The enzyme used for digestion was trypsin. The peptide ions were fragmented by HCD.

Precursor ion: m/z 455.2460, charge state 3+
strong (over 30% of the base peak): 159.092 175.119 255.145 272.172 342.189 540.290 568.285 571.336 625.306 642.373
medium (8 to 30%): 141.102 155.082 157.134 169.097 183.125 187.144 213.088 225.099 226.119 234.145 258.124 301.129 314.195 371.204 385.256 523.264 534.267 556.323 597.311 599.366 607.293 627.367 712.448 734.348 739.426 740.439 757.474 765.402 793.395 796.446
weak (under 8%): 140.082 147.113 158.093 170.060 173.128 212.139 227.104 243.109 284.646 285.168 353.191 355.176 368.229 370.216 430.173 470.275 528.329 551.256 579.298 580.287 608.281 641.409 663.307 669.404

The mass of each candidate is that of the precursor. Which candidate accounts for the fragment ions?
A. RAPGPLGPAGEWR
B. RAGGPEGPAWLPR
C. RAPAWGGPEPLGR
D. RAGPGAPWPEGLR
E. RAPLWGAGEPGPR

Selected: B, RAGGPEGPAWLPR.

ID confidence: 99%
Explained peaks: 342.189 [b4]; 571.336 [y4]; 625.306 [b7]; 642.373 [y5]; 272.172 [y2]; 255.145 [y2-NH3]; 175.119 [y1]; 568.285 [b6]; 159.092 [imm(W)]; 540.290 [y10++]; 597.311 [a7]; 385.256 [y3]; 739.426 [y6]; 141.102 [int PA-CO]; 765.402 [a9]; 314.195 [a4]; 155.082 [int GP]; 796.446 [y7]; 607.293 [b7-H2O]; 258.124 [int AW]; 169.097 [int PA]; 226.119 [int GPA]; 793.395 [b9]; 158.093 [y1-NH3]; 355.176 [int PAW]; 370.216 [y6++]; 284.646 [b6++]; 368.229 [y3-NH3]; 551.256 [b6-NH3]; 608.281 [b7-NH3]; 285.168 [b3]; 227.104 [int PE]
Looks chimeric with: LASRLQALKDGGGASLAEYHSK/5 at m/z 455.25, with 147.113 [y1]; 234.145 [y2]; 371.204 [y3]; 534.267 [y4]; 663.307 [y5]; 669.404 [b6]; 734.348 [y6]; 740.439 [b7]